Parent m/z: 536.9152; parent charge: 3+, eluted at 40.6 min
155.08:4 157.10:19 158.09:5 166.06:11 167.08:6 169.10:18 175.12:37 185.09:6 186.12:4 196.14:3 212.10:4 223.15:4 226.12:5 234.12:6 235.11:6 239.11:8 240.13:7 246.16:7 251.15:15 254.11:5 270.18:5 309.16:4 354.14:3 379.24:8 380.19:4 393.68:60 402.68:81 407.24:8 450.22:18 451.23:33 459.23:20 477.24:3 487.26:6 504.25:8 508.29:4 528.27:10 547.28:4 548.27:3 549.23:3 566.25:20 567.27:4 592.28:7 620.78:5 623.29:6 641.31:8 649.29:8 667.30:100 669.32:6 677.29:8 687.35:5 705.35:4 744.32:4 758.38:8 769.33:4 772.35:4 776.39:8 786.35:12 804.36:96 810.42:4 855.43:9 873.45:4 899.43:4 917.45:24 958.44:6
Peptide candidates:
#1 PSSPGPGAWMHGGSQR [very high]
Matched intensity: 15%; Protein's organism: Cupriavidus metallidurans; Measured neutral mass: 1607.724 Da
Peak identities:
175.12 → y1
504.25 → y5
641.31 → y6
772.35 → y7
958.44 → y8
592.28 → y11 2+
620.78 → y12 2+
669.32 → y13 2+
185.09 → b2
158.09 → y1-NH3
623.29 → y6-H2O
167.08 → b2-H2O
254.11 → b3-H2O
157.10 → a2

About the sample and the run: The biological material was derived from Cupriavidus metallidurans CH34. Sample details: medium: Tris-buffered mineral salt medium with sodium gluconate. Proteins were subjected to digestion with trypsin. Instrument and fragmentation method: Orbitrap Exploris 480, HCD.